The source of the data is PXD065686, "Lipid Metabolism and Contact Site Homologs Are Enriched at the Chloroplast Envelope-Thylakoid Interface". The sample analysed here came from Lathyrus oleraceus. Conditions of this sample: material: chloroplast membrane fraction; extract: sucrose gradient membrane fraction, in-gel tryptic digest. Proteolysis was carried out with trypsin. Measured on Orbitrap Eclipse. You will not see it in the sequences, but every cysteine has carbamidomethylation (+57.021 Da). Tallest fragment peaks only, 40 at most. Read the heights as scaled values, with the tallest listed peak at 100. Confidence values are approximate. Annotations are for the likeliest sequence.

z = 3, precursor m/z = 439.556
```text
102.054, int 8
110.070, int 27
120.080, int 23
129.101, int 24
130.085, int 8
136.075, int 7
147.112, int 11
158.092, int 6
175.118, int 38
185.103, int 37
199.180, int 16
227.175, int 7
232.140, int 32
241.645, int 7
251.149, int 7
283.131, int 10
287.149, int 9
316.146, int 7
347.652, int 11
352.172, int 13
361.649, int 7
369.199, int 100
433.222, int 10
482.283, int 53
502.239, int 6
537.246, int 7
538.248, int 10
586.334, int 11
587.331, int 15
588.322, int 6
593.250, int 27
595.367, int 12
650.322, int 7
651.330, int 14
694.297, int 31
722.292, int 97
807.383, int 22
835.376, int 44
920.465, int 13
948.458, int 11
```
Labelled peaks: 369.199 (y3), 722.292 (b5), 482.283 (y4), 835.376 (b6), 175.118 (y1), 185.103 (y3^2), 232.140 (y2), 694.297 (a5), 593.250 (b4), 110.070 (Imm-H), 120.080 (Imm-F), 807.383 (a6), 199.180 (internal LI-CO), 920.465 (a7), 352.172 (y3-NH3), 595.367 (y5), 948.458 (b7), 433.222 (b3), 287.149 (b2-NH3), 102.054 (Imm-E), 361.649 (b5^2), 227.175 (internal LI), 241.645 (y4^2), 251.149 (internal IH), 158.092 (y1-NH3)
Proposed sequence: FRECELIHGR [99%]
Chemical formula: C56H89N19O16S | Calculated monoisotopic mass: 1315.6455 Da | Explained intensity: 81% | Bonds covered: 7 of 9 | Order taken from the database: F1-E3